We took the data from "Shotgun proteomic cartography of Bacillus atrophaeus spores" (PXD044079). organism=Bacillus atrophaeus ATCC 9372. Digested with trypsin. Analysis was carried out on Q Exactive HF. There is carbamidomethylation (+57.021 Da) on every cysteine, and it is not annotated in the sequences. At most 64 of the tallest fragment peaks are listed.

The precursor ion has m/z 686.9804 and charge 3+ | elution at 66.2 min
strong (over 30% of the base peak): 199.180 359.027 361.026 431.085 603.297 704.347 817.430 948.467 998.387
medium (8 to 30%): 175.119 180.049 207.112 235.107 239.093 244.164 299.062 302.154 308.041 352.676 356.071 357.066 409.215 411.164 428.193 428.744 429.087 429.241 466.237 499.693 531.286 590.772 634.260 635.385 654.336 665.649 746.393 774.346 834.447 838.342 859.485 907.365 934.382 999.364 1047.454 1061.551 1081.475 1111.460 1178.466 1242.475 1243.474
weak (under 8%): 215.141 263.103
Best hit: M[+15.9949]RSENFGCLMITHYQR (confidence 0.99)
Intensity explained: 55%; Cleavages seen: 9 of 15; Species: Bacillus atrophaeus
What each peak is:
mz,ion
704.35,y5
817.43,y6
948.47,y7
603.30,y4
998.39,b8
1061.55,y8
665.65,p-64^3
1111.46,b9
838.34,b7
466.24,y3
175.12,y1
634.26,b5
499.69,b8^2
302.15,y4^2
352.68,y5^2
934.38,b15-17^2
774.35,b7-64
531.29,y8^2
411.16,b7-17^2
409.22,y6^2
215.14,IT internal